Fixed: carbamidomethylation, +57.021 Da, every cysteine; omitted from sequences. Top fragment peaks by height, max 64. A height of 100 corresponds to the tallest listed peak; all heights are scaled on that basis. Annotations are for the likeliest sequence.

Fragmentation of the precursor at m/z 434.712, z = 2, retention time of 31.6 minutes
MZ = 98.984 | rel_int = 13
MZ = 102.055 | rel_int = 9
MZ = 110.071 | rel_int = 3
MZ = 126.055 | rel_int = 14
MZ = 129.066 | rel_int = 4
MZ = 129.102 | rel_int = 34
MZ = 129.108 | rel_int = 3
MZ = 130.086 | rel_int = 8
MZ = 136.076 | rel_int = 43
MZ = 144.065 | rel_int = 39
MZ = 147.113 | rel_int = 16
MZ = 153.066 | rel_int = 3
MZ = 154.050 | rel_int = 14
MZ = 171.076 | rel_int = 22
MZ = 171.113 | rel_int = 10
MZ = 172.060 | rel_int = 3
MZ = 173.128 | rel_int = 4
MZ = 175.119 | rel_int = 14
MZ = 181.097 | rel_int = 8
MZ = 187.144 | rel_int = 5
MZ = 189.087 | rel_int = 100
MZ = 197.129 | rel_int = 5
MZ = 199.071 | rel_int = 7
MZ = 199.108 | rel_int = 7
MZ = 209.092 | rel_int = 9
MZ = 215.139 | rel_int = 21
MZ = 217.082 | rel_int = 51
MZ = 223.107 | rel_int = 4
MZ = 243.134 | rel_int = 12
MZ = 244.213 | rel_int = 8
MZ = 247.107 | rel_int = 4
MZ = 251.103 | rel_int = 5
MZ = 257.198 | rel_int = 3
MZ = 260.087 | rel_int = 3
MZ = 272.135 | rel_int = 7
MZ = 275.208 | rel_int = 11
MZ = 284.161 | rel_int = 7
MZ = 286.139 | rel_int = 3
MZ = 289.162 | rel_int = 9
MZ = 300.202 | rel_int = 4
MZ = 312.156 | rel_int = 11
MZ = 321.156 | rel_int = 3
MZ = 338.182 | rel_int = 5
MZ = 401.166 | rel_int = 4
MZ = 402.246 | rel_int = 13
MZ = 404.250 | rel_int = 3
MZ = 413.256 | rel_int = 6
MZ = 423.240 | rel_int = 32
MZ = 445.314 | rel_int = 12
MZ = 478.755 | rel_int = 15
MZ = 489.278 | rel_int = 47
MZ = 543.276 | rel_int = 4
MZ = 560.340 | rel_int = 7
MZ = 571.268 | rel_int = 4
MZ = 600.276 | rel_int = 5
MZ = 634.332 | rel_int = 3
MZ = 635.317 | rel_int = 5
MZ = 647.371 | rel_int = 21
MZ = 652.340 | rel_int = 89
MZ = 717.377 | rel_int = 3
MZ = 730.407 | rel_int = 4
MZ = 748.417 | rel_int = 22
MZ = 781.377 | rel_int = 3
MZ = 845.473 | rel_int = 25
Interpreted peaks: 175.12 [y1 +R], 289.16 [y2 +N], 402.25 [y3 +L], 489.28 [y4 +S], 652.34 [y5 +Y], 781.38 [y6 +E], 217.08 [b2 +SE], 272.14 [y2-NH3], 634.33 [y5-H2O], 635.32 [y5-NH3], 199.07 [b2-H2O], 189.09 [a2], 223.11 [int YS-CO], 251.10 [int YS], 102.06 [imm E], 136.08 [imm Y]
Assignment: SEYSLNR, probability 99%
Elemental formula: C36H57N11O14
Bonds covered: 6 of 6
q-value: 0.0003
Protein: V-type proton ATPase 16 kDa proteolipid subunit c (VMA3, Q24810)
Residues: 90-96
Protein's organism: Entamoeba histolytica
Observed mass: 867.409 Da
Probably mixed in: DTIEPTSDGIKK, charge 3, m/z 435.23; its peaks: 147.11 [y1], 275.21 [y2], 445.31 [y4], 560.34 [y5], 647.37 [y6], 748.42 [y7], 845.47 [y8]

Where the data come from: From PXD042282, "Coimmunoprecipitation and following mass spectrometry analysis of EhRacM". Sample origin: Entamoeba histolytica HM-1:IMSS. Conditions of this sample: strain: HM-1:IMSS; material: trophozoites; genotype: HA-EhRacM overexpression; treatment: DSP crosslinking; medium: BIS medium; extract: anti-HA co-immunoprecipitation eluate. The proteins underwent trypsin digestion. Instrument = Orbitrap Fusion Lumos.